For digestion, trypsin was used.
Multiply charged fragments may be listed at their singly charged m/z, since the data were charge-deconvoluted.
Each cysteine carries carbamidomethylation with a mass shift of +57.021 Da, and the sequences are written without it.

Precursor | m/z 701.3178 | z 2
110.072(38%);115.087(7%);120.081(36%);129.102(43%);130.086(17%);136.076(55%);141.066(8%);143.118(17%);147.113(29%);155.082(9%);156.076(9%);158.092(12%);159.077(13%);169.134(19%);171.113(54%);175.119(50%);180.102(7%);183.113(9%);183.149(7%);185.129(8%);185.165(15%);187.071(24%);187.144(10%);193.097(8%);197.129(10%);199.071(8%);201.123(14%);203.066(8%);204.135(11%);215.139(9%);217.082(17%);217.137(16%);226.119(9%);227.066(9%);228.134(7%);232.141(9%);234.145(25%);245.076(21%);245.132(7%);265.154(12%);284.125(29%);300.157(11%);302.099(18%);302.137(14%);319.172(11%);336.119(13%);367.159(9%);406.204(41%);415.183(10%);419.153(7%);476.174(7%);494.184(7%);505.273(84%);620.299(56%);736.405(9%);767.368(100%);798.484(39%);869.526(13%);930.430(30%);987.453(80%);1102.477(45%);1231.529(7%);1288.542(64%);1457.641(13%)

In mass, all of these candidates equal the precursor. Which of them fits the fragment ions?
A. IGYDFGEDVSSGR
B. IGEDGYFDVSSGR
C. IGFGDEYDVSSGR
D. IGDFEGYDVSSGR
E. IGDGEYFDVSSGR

IGEDGYFDVSSGR, option B. Ion matches (b and y): 9 for A, 15 for B, 9 for C, 9 for D and 11 for E.

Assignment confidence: almost certain
Marked peaks:
* 175.119 = y1+
* 232.141 = y2+
* 319.172 = y3+
* 406.204 = y4+
* 505.273 = y5+
* 620.299 = y6+
* 767.368 = y7+
* 930.430 = y8+
* 987.453 = y9+
* 1102.477 = y10+
* 1231.529 = y11+
* 1288.542 = y12+
* 171.113 = b2+
* 300.157 = b3+
* 415.183 = b4+
* 158.092 = y1-NH3+
* 302.137 = y6-NH3++
* 143.118 = a2+
* 159.077 = internal-GE-CO
* 187.071 = internal-GE
* 217.082 = internal-ED-CO
* 227.066 = internal-ED-H2O
* 245.076 = internal-ED
* 302.099 = internal-GED
* 336.119 = internal-DGY
* 120.081 = imm(F)
* 136.076 = imm(Y)